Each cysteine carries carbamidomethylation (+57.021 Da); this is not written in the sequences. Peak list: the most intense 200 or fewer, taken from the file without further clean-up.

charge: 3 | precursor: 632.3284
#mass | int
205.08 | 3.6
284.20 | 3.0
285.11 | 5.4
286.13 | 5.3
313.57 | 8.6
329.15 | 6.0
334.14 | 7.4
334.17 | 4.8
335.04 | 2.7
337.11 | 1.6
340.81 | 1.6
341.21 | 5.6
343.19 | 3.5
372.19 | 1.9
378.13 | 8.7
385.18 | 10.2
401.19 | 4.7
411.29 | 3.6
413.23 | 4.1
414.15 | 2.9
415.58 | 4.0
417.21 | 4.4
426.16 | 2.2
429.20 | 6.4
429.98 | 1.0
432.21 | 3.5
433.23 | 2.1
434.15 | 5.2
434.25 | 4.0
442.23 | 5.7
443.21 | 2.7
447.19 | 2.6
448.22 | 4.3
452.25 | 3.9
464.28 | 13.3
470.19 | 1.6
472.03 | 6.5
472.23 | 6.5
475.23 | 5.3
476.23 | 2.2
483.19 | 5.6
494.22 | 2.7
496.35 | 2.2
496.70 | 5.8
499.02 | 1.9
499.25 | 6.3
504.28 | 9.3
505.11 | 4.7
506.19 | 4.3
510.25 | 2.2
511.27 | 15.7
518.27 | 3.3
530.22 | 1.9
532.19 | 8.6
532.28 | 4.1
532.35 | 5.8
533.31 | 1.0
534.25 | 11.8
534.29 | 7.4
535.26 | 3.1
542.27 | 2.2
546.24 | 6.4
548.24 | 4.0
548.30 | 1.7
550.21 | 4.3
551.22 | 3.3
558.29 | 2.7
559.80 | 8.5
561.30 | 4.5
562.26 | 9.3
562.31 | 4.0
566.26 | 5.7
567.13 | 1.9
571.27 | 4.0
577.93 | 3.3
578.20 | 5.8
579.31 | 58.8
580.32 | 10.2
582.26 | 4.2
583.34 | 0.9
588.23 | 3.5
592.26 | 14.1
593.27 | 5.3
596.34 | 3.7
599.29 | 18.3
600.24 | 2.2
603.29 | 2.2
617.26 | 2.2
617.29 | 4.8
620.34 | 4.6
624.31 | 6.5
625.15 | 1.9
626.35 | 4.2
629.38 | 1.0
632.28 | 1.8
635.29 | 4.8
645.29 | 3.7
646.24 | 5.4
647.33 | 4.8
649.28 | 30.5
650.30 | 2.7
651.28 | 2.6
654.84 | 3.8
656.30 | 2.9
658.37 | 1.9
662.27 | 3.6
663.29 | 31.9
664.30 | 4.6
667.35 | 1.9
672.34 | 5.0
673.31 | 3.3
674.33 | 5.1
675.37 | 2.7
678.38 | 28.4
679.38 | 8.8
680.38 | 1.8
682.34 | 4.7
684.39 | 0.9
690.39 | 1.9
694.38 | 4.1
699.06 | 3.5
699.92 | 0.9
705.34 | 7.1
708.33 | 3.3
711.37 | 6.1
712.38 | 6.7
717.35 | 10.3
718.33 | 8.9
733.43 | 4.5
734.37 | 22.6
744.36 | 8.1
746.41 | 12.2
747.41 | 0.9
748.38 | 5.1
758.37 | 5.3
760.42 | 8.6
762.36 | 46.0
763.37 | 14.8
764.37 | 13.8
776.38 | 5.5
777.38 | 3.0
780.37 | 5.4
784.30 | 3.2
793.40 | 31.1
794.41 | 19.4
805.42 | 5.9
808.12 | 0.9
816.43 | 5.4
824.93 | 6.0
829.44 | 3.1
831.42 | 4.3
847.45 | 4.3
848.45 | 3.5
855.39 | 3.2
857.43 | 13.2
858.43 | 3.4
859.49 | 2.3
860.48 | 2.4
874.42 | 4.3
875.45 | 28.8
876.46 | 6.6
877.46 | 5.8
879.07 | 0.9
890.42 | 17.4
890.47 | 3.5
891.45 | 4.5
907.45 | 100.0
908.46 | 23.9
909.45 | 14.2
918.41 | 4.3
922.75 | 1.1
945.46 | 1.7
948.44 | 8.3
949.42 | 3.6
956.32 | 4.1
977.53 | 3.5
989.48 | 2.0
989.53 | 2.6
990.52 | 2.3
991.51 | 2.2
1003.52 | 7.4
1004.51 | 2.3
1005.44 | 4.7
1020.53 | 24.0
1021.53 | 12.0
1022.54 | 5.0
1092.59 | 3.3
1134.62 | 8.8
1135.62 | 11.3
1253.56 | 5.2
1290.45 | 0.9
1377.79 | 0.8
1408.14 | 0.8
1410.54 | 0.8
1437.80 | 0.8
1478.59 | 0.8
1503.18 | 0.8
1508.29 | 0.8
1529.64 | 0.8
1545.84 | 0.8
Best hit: VEAEYGLLINDVN[Deamidated]AFVK 0.99
Mods: deamidation on N13; Calculated mass: 1893.9724 Da; Matched intensity: 44%; Backbone bonds with an ion: 10 of 16; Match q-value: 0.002; Protein's organism: Mycobacterium phage; Observed mass: 1893.963 Da
Peak identities: y4 at 464.28; y5 at 579.31; y6 at 678.38; y7 at 793.40; y8 at 907.45; y9 at 1020.53; b4 at 429.20; b5 at 592.26; b6 at 649.28; b7 at 762.36; b8 at 875.45; y7-NH3 at 776.38; y8-NH3 at 890.42; y15-H2O²⁺ at 824.93; b7-H2O at 744.36; b8-H2O at 857.43; a7 at 734.37; a8 at 847.45; int(GLL) at 284.20; int(NDV) at 329.15; int(N[Deamidated]AF) at 334.14; int(INDV) at 442.23; y5 13C at 580.32; y6 13C at 679.38; y6 13C2 at 680.38; b7 13C at 763.37; b7 13C2 at 764.37; y7-NH3 13C at 777.38; y7 13C at 794.41; b8-H2O 13C at 858.43; y8 13C at 908.46; y9 13C at 1021.53

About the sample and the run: Source species: Mycobacterium phage Bxb1. Sample details: material: purified phage particles; extract: SDS lysate, S-trap tryptic digest. Digested with trypsin. The spectra were recorded on timsTOF Pro 2.